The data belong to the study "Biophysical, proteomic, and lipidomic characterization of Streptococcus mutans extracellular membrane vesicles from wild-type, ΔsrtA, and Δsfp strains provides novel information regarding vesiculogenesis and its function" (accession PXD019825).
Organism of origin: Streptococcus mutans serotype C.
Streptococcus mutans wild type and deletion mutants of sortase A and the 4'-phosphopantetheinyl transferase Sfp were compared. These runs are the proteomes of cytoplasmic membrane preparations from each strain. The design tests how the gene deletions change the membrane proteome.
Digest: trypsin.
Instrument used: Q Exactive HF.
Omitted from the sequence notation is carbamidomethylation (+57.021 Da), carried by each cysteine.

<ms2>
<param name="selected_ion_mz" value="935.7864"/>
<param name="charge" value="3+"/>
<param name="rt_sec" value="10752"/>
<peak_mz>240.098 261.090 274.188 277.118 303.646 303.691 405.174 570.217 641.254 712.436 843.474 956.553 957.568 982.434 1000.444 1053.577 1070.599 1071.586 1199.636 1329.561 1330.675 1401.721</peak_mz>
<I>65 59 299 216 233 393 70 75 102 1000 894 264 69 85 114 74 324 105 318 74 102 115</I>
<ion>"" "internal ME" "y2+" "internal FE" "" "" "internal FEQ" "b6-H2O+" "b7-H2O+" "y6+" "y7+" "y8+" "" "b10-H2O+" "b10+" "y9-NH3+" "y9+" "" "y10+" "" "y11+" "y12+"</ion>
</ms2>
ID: EATGNDALEVFEQAMENIMPVLEVR
Confidence: 90%
Modifications: none
Calculated monoisotopic mass: 2804.3361 Da
Precursor mass error: +0.5 ppm
Explained intensity: 81%
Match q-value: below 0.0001
Measured neutral mass: 2804.337 Da
Order taken from the database: E1-V10, F11-Q13, P20-E23, V24-R25